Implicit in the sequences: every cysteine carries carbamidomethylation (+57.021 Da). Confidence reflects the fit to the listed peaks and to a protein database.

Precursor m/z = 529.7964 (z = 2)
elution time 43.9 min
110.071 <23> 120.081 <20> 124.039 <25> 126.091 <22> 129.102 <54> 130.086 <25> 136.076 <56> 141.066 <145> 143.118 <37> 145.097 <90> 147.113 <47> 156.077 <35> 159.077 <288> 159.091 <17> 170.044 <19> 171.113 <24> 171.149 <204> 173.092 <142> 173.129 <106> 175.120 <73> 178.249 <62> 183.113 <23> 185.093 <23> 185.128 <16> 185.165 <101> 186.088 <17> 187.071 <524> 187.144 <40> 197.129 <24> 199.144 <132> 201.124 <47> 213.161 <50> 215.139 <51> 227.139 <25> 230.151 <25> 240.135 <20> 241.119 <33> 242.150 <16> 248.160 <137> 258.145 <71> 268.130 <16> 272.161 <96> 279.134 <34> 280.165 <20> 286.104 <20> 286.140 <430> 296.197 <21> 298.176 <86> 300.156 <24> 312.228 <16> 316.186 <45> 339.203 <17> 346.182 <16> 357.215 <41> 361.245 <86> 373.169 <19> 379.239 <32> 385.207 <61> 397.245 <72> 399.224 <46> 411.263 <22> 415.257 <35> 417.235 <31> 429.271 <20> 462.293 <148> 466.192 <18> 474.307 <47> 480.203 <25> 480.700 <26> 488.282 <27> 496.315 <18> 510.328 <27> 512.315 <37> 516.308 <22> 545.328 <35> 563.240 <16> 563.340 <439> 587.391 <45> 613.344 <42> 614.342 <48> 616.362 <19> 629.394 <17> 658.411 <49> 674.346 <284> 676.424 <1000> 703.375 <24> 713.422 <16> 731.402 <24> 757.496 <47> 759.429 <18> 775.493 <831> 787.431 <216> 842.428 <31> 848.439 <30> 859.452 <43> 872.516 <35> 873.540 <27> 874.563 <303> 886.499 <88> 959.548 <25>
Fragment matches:
| m/z | ion |
|---|---|
| 175.120 | y1 |
| 488.282 | y4 |
| 674.346 | y6 |
| 787.431 | y7 |
| 886.499 | y8 |
| 173.092 | b2 |
| 272.161 | b3 |
| 145.097 | a2 |
Candidate peptides:
  TAVLGEELAR, probability 0.90
Formula: C45H79N13O16
Monoisotopic mass: 1057.5768 Da
Share of listed intensity explained: 12%
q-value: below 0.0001
Order not fixed by the main ion series: T1-A2, G5-E6, E7-A9

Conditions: Organism of origin: Moorella thermoacetica ATCC 39073. Experimental condition: strain: ATCC 39073. Proteins were digested with trypsin. Mass spectrometer Orbitrap Fusion Lumos, fragmentation HCD.